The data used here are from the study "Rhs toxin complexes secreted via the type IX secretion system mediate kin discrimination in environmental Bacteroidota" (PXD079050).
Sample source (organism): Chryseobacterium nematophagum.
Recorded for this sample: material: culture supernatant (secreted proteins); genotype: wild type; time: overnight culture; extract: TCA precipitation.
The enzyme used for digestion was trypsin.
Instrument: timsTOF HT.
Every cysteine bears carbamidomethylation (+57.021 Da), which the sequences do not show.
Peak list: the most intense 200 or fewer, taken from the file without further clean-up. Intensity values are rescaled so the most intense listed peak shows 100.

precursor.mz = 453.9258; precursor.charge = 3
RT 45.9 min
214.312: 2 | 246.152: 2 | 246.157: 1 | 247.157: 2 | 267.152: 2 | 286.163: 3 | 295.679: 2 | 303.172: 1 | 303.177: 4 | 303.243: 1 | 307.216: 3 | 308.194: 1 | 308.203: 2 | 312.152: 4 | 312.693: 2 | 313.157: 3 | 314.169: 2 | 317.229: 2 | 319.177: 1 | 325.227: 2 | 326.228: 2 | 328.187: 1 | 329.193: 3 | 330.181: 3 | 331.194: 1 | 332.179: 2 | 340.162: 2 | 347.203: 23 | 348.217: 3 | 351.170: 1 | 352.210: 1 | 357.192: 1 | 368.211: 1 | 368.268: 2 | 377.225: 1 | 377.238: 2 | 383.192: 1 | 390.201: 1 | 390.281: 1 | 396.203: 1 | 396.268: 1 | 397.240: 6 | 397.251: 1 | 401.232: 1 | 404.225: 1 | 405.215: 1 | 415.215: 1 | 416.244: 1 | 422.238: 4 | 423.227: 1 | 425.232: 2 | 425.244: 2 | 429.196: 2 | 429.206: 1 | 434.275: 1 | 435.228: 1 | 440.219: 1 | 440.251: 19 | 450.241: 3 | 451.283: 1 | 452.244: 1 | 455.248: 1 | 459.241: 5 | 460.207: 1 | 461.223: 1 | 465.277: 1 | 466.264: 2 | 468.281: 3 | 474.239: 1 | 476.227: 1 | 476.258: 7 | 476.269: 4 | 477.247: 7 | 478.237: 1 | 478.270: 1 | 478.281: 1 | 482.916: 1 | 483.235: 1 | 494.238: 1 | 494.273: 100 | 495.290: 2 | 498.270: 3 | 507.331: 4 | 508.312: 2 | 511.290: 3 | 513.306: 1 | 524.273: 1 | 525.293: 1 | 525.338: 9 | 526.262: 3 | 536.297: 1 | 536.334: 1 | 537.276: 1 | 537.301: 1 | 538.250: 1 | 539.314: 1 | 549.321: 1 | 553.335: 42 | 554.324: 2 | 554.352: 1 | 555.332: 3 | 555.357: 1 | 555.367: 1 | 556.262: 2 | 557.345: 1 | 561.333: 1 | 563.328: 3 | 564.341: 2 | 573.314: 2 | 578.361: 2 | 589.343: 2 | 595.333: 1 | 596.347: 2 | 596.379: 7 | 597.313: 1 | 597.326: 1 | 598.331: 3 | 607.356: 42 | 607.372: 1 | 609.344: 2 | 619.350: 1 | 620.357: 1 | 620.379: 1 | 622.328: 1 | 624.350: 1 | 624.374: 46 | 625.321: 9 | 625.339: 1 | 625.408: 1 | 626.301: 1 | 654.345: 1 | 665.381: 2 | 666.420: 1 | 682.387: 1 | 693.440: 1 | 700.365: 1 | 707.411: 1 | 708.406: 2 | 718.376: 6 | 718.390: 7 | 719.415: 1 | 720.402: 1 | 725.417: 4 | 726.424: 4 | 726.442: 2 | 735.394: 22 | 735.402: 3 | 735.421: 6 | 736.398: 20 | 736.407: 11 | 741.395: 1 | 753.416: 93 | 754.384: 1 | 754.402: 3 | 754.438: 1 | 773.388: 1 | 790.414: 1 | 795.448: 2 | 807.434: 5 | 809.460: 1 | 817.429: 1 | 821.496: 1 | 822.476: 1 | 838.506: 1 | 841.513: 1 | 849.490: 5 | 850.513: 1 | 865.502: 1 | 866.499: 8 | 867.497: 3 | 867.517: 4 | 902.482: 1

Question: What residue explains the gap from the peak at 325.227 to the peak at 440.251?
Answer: A residue mass of 115.027, that of aspartate (D), matches the observed gap of 115.024.

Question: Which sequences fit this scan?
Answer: KPVDLAEIFTAR
Confidence: very strong, 99%

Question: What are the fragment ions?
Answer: y2 246.157, y3 347.203, y4 494.273, y5 607.356, y6 736.407, y7 807.434, y7 2+ 404.225, b3 325.227, b4 440.251, b5 553.335, b6 624.374, b6 2+ 312.693, b7 753.416, b8 866.499, y3-H2O 329.193, y3-NH3 330.181, y4-H2O 476.258, y4-NH3 477.247, y5-H2O 589.343, y6-H2O 718.390, y7-NH3 790.414, y8-NH3 2+ 452.244, b3-H2O 307.216, b3-NH3 308.194, b4-H2O 422.238, b4-NH3 423.227, b7-H2O 735.402, b7-H2O 2+ 368.211, b8-NH3 2+ 425.244, a5 525.338, a6 596.379, a7 725.417, a8 838.506, int. LAE 314.169, int. VDL 328.187, int. EIF 390.201, int. DLAE 429.196, int. PVDLAE 625.321, b8 13C 867.497

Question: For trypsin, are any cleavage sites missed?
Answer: No missed sites.

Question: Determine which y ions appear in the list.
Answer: y2, y3, y4, y5, y6 and y7.

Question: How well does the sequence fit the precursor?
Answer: Using the theoretical m/z of 453.9259, one obtains an error of -0.2 ppm.